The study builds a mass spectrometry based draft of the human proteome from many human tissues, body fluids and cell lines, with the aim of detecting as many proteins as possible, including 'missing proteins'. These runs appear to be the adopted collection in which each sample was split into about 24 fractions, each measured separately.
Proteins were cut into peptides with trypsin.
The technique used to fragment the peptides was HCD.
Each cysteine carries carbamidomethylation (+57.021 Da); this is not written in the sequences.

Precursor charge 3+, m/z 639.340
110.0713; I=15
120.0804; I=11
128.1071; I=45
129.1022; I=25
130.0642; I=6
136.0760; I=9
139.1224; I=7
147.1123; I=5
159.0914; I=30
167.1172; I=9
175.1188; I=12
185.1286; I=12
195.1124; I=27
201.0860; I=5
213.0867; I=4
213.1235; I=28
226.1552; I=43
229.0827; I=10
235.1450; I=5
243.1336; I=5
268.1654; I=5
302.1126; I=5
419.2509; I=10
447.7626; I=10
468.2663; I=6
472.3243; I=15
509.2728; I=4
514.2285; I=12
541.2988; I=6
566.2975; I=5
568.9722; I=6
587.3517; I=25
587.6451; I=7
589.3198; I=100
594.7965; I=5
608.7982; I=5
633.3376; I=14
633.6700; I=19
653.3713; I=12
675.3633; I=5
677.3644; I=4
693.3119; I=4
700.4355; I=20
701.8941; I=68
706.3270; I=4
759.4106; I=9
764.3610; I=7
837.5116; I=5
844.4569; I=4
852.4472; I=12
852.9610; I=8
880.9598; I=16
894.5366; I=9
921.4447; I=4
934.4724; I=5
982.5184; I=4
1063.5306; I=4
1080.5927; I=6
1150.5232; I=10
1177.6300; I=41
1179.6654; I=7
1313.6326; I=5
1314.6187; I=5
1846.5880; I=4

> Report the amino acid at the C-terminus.
Arginine, i.e. R.

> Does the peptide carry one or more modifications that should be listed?
Yes, record acetylation on the N-terminus.

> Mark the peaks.
175.1188 = y1 +R, 472.3243 = y4 +ALL, 587.3517 = y5 +D, 700.4355 = y6 +L, 419.2509 = y7^2+ +H, 447.7626 = y8^2+ +G, 1177.6300 = y11 +PGE, 589.3198 = y11^2+, 653.3713 = y12^2+ +K, 701.8941 = y13^2+ +P, 759.4106 = y14^2+ +D, 852.4472 = y15^2+ +W, 880.9598 = y16^2+ +G, 587.6451 = y16^3+, 213.1235 = b2 +[Acetyl]-LG, 514.2285 = b4 +WD, 195.1124 = b2-18, 128.1071 = a1, 185.1286 = a2, 633.3376 = precursor-18^3+, 633.6700 = precursor-17^3+, 213.0867 = int DP, 226.1552 = int PK, 302.1126 = int WD, 509.2728 = int PKPGE, 566.2975 = int PKPGEG, 110.0713 = H immonium, 159.0914 = W immonium

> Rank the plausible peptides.
1. [Acetyl]-LGWDPKPGEGHLDALLR (confident, 99%)